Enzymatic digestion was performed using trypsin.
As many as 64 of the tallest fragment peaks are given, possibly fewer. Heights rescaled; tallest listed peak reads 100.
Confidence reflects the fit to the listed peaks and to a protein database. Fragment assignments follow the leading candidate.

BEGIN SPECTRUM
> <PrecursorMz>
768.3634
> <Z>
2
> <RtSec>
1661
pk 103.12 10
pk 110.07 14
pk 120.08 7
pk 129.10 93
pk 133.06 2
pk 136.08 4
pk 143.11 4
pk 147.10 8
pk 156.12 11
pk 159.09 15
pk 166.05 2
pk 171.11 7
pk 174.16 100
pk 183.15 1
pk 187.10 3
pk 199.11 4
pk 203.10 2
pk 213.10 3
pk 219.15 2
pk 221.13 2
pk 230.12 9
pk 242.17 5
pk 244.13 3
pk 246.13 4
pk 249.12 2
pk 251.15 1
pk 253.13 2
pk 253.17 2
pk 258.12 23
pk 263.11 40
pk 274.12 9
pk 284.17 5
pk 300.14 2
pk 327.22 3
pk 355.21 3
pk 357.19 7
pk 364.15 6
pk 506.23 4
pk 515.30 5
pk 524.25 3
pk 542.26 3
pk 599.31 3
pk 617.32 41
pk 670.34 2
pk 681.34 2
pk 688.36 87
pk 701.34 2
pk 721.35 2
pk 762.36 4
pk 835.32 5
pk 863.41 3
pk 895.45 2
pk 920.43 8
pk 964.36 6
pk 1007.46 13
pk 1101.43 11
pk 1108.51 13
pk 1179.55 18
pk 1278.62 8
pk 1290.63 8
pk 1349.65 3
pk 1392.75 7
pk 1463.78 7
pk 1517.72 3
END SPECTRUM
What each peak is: 355.21 [y3 +AHK] | 762.36 [y6 +FEM] | 863.41 [y7 +T] | 920.43 [y8 +G] | 1007.46 [y9 +S] | 1108.51 [y10 +T] | 1179.55 [y11 +A] | 1278.62 [y12 +V] | 1349.65 [y13 +A] | 258.12 [b2 +WA] | 357.19 [b3 +V] | 129.10 [y1-H2O] | 110.07 [imm H] | 120.08 [imm F] | 159.09 [imm W]
Match: WAVATSGTFEMAHK, probability 90%
Monoisotopic mass: 1534.7238 Da
Precursor mass error: -7.5 ppm
Intensity explained: 33%
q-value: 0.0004
Neutral mass: 1534.712 Da
Order not shown by the fragments: F9-M11, A12-K14